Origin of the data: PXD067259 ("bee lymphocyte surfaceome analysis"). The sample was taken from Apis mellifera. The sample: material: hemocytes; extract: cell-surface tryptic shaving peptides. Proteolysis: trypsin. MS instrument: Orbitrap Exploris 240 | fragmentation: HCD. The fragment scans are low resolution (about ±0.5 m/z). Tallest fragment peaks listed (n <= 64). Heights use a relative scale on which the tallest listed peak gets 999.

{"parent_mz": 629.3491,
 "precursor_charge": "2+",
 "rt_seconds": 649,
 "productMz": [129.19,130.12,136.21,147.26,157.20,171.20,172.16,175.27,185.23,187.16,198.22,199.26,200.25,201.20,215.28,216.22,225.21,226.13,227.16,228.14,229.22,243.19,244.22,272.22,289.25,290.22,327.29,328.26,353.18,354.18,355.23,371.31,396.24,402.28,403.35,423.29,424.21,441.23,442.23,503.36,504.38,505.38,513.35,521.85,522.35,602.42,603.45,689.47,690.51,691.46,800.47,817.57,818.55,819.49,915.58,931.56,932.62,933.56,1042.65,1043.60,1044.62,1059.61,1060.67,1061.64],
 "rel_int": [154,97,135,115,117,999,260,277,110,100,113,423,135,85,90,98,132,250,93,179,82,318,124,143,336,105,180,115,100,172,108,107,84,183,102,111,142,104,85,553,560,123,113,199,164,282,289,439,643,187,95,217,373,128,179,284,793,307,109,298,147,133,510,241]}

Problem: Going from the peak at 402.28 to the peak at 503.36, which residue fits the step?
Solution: Taking the difference yields 101.08, in agreement with threonine (T), residue mass 101.05.

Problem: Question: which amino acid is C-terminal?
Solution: Arginine, symbol R.

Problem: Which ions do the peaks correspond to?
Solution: 171.20 a(2) | 503.36 y(4) | 689.47 y(6) | 199.26 b(2) | 289.25 y(2) | 931.56 y(8) | 602.42 y(5) | 175.27 y(1) | 817.57 y(7) | 402.28 y(3) | 327.29 b(3) | 272.22 y(2)-NH3 | 424.21 b(4)-NH3 | 1059.61 y(9) | 157.20 y(1)-H2O | 423.29 b(4)-H2O | 1042.65 y(9)-NH3 | 441.23 b(4) | 800.47 y(7)-NH3

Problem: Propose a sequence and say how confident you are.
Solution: VVQNQSVTINR
Estimated probability: 99%

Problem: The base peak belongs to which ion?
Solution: For m/z 171.20, the assignment is a(2): the first 2 residues (VV), charge 1+, minus CO.